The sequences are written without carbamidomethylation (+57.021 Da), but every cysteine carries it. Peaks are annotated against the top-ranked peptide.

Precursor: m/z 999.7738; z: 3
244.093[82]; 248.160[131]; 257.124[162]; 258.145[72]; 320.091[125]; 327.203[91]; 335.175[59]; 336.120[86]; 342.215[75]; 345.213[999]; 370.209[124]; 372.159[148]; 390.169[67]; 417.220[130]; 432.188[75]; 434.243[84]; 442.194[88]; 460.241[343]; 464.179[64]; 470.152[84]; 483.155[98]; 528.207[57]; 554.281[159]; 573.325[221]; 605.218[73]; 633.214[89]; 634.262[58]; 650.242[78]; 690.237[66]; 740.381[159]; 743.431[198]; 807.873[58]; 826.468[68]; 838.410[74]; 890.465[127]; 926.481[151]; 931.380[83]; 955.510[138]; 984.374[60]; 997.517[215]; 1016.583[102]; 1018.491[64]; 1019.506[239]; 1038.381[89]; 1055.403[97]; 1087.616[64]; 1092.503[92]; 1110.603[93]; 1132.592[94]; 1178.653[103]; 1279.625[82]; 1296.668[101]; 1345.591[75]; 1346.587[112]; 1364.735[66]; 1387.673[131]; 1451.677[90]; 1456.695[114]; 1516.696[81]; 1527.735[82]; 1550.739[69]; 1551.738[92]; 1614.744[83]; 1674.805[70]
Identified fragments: y3 (345.213), y4 (460.241), y9 (1019.506), y5 (573.325), y7 (743.431), internal M(ox)IE-H2O (372.159), y9-CH4SO (955.510), y13-CH4SO (1387.673), y2 (248.160), y8 (890.465), internal GDM(ox) (320.091), internal YGDM(ox) (483.155), b10 (1055.403), y10 (1132.592), y14-CH4SO 13C (1551.738), y3-H2O (327.203), y13 (1451.677), b10-NH3 (1038.381), b6-NH3 (633.214), internal YGD (336.120), b5-NH3 (470.152), y14 (1614.744), y11 (1279.625), b6 (650.242), internal TGV (258.145), y14-CH4SO (1550.739), y8-CH4SO (826.468), internal M(ox)IE (390.169), b7-NH3 (690.237), b9 (984.374), y14^2 (807.873)
Proposed peptide: AGEDNYGYNAATGVYGDM(ox)IEM(ox)GILDPTK
Confidence: 0.99
Not ruled out: none found
Modifications: oxidation on M18 and oxidation on M21
Chemical formula: C128H193N31O48S2
Bond coverage: 14 of 27
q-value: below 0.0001
Species: Aliivibrio salmonicida
Measured neutral mass: 2996.300 Da
Probable second peptide in the scan: AANIIGITSLNPDTADHEF, 2+, precursor 999.99. Ions: b3 (257.124), b4 (370.209), y3 (432.188), y8 (931.380), y12 (1346.587), y14 (1516.696)

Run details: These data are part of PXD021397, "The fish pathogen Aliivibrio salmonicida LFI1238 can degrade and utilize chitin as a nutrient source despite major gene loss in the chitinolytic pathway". Sample from Aliivibrio salmonicida LFI1238. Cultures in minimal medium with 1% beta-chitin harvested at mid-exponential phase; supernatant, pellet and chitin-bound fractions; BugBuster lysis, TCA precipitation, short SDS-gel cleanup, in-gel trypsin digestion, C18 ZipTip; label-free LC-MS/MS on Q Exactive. Recorded for this sample: strain: LFI1238; medium: minimal medium with 1% beta-chitin as sole carbon source; time: mid-exponential phase. Protease used: trypsin. The mass spectrometer used was Q Exactive, with HCD as the fragmentation method.